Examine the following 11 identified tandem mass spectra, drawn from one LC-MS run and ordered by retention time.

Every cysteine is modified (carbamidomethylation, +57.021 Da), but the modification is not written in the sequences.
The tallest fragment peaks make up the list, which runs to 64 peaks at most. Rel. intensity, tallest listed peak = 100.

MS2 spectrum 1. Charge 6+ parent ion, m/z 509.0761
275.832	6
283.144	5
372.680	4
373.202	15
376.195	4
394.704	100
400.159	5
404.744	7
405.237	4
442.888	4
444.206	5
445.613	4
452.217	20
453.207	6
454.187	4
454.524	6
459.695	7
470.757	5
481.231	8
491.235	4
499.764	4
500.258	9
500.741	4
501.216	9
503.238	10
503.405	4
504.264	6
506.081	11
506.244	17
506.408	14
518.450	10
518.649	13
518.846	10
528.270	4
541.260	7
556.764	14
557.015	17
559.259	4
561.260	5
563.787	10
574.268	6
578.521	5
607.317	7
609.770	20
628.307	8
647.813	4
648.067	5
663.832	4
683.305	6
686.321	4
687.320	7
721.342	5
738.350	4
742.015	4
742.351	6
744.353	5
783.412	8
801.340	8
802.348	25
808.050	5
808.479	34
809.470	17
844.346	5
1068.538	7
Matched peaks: y10 2+ at 563.79 | y13 3+ at 481.23 | y11 2+ at 628.31 | b5 at 541.26 | y20 3+ 13C at 742.35 | y7 3+ at 275.83 | b4 at 444.21 | y8 2+ at 470.76 | y13 2+ at 721.34 | y12 3+ at 442.89 | y10 3+ at 376.20 | y9 2+ at 528.27 | y12 2+ at 663.83 | y20 3+ at 742.02
Best match: AKDEPPTSPARAEEEDAEADDSGRPRPR
How sure: highly likely
Lower-ranked matches: -

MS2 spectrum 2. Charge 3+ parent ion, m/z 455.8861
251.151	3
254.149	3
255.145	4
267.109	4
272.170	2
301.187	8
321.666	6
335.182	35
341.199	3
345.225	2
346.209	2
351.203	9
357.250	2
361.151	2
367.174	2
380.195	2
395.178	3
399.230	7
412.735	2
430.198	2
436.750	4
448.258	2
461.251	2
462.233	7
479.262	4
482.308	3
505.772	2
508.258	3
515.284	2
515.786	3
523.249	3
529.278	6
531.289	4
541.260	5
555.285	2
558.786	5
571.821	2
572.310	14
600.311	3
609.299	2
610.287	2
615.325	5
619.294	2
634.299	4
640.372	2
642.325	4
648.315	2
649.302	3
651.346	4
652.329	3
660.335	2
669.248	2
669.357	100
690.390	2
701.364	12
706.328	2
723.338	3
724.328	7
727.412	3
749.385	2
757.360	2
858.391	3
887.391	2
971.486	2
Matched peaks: y3 at 351.20 | b7 at 724.33 | y4-NH3 at 462.23 | y5 2+ at 321.67 | y5 at 642.33 | y4 at 479.26 | y4-H2O at 461.25 | y10-H2O 2+ at 610.29 | b8 at 887.39 | y8 at 971.49 | y10 2+ at 619.29 | b6 at 609.30
Best match: GAEHITDYQFGK
How sure: almost certain
Lower-ranked matches: -

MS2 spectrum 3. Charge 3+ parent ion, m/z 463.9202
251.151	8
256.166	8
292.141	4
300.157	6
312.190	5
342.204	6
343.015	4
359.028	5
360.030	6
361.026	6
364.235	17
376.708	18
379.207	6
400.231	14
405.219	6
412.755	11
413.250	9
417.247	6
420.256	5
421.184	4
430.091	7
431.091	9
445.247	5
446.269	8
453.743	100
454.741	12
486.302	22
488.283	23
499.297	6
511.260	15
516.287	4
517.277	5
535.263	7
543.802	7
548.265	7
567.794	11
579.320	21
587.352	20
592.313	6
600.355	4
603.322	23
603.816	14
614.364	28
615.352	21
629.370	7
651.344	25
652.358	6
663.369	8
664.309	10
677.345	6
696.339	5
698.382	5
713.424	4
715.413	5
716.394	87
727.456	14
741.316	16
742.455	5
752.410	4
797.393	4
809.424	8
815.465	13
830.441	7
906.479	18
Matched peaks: y8 2+ at 453.74 | y12-NH3 2+ at 651.34 | y11 2+ at 603.32 | y4 at 486.30 | y5 at 615.35 | y8 at 906.48 | y6 2+ at 376.71 | y9 2+ at 511.26 | y10 2+ at 567.79 | y7 at 809.42 | b3 at 256.17 | y7 2+ at 405.22 | int. AID at 300.16 | b8-H2O 2+ at 379.21 | int. PTL at 312.19 | y6 at 752.41 | int. PGH at 292.14 | int. PGHE at 421.18
Best match: ALAIDPGHEPTLR
How sure: almost certain
Lower-ranked matches: -

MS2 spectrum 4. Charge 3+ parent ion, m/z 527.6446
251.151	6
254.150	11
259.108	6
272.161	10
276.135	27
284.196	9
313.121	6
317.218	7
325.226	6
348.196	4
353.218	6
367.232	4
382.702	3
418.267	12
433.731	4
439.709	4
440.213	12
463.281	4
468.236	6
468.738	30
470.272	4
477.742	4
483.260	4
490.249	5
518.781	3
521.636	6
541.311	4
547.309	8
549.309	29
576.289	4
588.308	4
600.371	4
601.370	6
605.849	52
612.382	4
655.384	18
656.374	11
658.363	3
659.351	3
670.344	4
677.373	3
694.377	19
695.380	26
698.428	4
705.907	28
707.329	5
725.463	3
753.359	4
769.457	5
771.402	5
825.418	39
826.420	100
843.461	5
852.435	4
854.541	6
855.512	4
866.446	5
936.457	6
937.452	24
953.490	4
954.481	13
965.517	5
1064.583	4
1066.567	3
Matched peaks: y12 2+ at 605.85 | y11 2+ at 549.31 | y14 2+ at 705.91 | y13 2+ at 655.38 | b3-H2O at 254.15 | b3 at 272.16 | y6 at 601.37 | b4-H2O at 353.22 | parent-H2O 3+ at 521.64 | y8 at 769.46 | y7 at 698.43 | y9 2+ at 463.28
Best match: GLTVLGDRAPAANVVK
How sure: almost certain
Lower-ranked matches: -
Further peaks fit a co-eluting peptide: VQMFETGIK (2+, m/z 526.78): y3 at 317.22 | y4 at 418.27 | y5 at 547.31 | y6 at 694.38 | y7 at 825.42

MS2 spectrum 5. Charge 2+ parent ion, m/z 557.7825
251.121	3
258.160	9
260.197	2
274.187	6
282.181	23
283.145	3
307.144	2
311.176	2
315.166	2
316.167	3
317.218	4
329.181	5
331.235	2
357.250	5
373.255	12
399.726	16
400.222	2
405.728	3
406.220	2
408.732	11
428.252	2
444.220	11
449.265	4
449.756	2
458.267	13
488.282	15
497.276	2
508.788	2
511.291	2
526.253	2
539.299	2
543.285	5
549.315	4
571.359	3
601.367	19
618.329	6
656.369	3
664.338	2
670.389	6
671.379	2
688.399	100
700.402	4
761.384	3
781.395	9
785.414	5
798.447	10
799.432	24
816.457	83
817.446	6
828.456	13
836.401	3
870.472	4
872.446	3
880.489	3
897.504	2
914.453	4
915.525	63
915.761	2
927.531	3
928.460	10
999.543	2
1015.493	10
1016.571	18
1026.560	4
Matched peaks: y8 at 1015.49 | y7 at 928.46 | y6 at 781.40 | y5 at 618.33 | y3 at 357.25 | b3-H2O at 316.17 | y2 at 260.20
Best match: VSFYTCPIK
How sure: highly likely
Lower-ranked matches: -
Further peaks fit a co-eluting peptide: VTVQSLDVVR (2+, m/z 558.33): y2 at 274.19 | y3 at 373.26 | b4 at 428.25 | y4 at 488.28 | y5 at 601.37 | y6 at 688.40 | y7 at 816.46 | y8 at 915.53 | y9 at 1016.57

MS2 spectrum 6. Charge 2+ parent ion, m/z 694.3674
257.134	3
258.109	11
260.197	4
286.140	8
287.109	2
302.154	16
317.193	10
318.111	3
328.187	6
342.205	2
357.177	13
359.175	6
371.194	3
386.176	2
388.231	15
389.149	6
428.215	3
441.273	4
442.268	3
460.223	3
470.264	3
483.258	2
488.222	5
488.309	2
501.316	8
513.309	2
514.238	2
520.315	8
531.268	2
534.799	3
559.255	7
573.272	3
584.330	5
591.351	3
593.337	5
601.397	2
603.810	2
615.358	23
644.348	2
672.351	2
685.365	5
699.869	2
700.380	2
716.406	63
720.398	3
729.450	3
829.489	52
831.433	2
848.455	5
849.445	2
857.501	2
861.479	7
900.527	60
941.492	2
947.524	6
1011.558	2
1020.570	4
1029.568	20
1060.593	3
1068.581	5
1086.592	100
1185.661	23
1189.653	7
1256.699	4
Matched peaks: y11 at 1086.59 | y7 at 716.41 | y9 at 900.53 | y8 at 829.49 | y12 at 1185.66 | y6 at 615.36 | y10 at 1029.57 | b3 at 302.15 | y4 at 388.23 | int. AVGE at 357.18 | int. GEA at 258.11 | y3 at 317.19 | y5 at 501.32 | int. VGE at 286.14 | b6 at 559.26 | b4 at 359.18 | y12-H2O 2+ at 584.33 | y12 2+ at 593.34 | b5 at 488.22 | y11-H2O at 1068.58 | parent-H2O 2+ at 685.37 | y13 at 1256.70 | int. GEAL at 371.19 | y11-H2O 2+ at 534.80 | a5 at 460.22 | int. LTNI at 442.27 | y10-H2O at 1011.56
Best match: MAVGEALTNIAAAR
How sure: highly likely
Lower-ranked matches: -
Further peaks fit a co-eluting peptide: VVELVQEAPYLK (2+, m/z 694.40): y2 at 260.20 | b3 at 328.19 | b4 at 441.27 | y4 at 520.32 | y5 at 591.35 | y6 at 720.40 | y7 at 848.46 | y8 at 947.52 | y10 at 1189.65

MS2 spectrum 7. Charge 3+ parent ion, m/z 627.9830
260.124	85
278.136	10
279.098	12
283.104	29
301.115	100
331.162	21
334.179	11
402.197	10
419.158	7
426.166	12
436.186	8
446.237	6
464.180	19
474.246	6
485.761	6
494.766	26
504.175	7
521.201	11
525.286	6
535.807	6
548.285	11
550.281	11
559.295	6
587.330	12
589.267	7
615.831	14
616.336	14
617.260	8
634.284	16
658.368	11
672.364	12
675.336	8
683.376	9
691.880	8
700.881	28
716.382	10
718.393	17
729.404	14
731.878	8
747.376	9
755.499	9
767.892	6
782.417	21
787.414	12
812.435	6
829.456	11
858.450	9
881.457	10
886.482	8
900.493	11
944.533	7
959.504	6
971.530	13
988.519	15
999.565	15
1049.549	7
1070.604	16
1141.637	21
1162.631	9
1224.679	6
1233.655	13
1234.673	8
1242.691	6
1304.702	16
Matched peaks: b3 at 301.12 | y3-H2O at 260.12 | b3-H2O at 283.10 | y15-H2O 2+ at 700.88 | y11-H2O 2+ at 494.77 | y4-H2O at 331.16 | y16-H2O 2+ at 782.42 | b4 at 464.18 | b6 at 634.28 | y11-H2O at 988.52 | y13-H2O 2+ 13C at 616.34 | y13-H2O 2+ at 615.83 | int. PHAPAI at 587.33 | y14-H2O 2+ at 672.36 | int. YGL at 334.18 | b5 at 521.20 | y5-H2O at 402.20 | y3 at 278.14 | b7 at 747.38 | y8-H2O at 683.38 | b13 2+ at 675.34 | b14 2+ at 731.88 | b6-NH3 at 617.26 | a4 at 436.19 | b5-NH3 at 504.18 | y12-H2O 2+ at 559.30 | y10-H2O 2+ at 446.24 | int. PHAPA at 474.25
Best match: DGQYGLIEPHAPAIAATGT
How sure: highly likely
Lower-ranked matches: -

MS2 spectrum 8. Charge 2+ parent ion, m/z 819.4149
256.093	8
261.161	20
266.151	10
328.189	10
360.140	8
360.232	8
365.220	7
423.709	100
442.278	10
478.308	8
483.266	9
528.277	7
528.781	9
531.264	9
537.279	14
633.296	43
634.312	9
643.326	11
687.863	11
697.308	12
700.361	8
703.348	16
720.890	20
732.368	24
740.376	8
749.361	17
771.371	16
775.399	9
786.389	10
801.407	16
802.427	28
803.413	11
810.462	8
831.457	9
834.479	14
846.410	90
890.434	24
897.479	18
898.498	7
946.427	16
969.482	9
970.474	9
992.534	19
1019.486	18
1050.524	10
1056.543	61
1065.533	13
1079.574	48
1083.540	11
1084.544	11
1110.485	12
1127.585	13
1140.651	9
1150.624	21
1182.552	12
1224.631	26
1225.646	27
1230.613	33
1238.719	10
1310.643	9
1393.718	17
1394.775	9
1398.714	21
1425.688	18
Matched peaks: y11 at 1079.57 | y12 at 1150.62 | y10 at 992.53 | y14 at 1425.69 | y8 at 834.48 | b3 at 328.19 | y13 at 1310.64 | y4 at 478.31 | y3 at 365.22
Best match: VLDCASGTGDLALAFK
How sure: highly likely
Lower-ranked matches: -

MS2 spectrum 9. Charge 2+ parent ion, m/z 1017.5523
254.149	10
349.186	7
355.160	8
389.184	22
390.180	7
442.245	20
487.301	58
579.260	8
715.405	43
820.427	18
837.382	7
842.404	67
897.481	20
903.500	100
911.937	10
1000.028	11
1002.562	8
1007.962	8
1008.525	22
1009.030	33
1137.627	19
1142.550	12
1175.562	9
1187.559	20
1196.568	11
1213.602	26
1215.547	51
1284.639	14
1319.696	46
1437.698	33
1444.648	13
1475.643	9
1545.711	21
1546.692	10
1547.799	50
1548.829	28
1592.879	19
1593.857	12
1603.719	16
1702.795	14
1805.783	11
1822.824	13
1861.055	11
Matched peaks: y17 2+ at 903.50 | y4 at 487.30 | b15 at 1547.80 | b13 at 1319.70 | y6 at 715.41 | parent-NH3 2+ at 1009.03 | b4 at 442.25 | b9 at 897.48 | y10 at 1137.63 | y15 at 1592.88
Best match: VEGRPSASLPPLDLDALQR
How sure: highly likely
Lower-ranked matches: -

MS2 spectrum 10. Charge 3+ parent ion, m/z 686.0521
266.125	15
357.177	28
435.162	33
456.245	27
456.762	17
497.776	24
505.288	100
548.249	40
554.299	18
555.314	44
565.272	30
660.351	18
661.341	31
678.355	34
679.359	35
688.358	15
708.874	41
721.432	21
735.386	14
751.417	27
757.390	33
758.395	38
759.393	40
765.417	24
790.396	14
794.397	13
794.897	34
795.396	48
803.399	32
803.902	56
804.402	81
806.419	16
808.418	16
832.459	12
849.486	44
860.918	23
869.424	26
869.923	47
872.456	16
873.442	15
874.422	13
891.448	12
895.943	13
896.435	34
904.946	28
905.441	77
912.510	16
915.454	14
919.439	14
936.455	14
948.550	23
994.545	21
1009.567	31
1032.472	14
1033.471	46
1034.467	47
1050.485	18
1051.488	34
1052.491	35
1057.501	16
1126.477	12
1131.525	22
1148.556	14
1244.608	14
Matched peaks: b5 at 555.31 | y7 at 849.49 | b3 at 357.18 | b4 at 456.25 | y14 2+ at 751.42 | y8 at 948.55 | y7-NH3 at 832.46
Best match: LDQVVPIASNAVQYAQIVK
How sure: highly likely
Lower-ranked matches: -

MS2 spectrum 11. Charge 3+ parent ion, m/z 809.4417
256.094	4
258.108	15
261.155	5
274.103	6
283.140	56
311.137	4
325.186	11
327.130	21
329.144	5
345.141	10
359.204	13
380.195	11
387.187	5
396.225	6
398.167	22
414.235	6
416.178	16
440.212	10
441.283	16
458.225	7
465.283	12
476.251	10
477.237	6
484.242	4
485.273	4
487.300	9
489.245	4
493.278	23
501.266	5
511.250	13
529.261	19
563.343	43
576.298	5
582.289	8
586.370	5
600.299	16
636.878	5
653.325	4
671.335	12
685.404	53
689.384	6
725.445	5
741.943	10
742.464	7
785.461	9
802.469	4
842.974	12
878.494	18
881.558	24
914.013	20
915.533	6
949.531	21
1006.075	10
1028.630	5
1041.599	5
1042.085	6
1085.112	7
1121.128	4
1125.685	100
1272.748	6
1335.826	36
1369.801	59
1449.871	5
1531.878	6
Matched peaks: y10 at 1125.69 | y12 at 1369.80 | y12 2+ at 685.40 | y10 2+ at 563.34 | y8 at 881.56 | b5-H2O at 398.17 | y18 2+ at 949.53 | b4-H2O at 327.13 | y17 2+ at 914.01 | b6 at 529.26 | y16 2+ at 878.49 | b5 at 416.18 | y8 2+ at 441.28 | b7 at 600.30 | b3 at 258.11 | y3 at 359.20 | b6-H2O at 511.25 | y15 2+ at 842.97 | b8 at 671.34 | y19 2+ at 1006.08 | y13 2+ at 741.94 | b4 at 345.14 | y14 2+ at 785.46 | y4 at 487.30 | b7-H2O at 582.29 | y21 2+ at 1085.11 | y11 at 1272.75 | int. ADS at 274.10 | y9 at 1028.63 | y5 at 586.37 | y11 2+ at 636.88 | y20 2+ at 1041.60 | a6 at 501.27 | int. AAAD at 329.14 | int. ADSL at 387.19 | b8-H2O at 653.33 | int. ADS-H2O at 256.09
Best match: DAASALAAADSLPFPFPVVVKPSR
How sure: almost certain
Lower-ranked matches: -

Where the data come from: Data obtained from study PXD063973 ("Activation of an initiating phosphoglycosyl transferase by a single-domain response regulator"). The sample under study is from Myxococcus xanthus DK 1622. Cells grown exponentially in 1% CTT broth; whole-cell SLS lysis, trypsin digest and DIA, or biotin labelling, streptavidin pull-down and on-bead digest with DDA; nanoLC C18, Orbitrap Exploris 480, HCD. Recorded for this sample: strain: DK1622 background; material: cells. The proteins were cleaved with trypsin. Which instrument and fragmentation? Orbitrap Exploris 480 and HCD.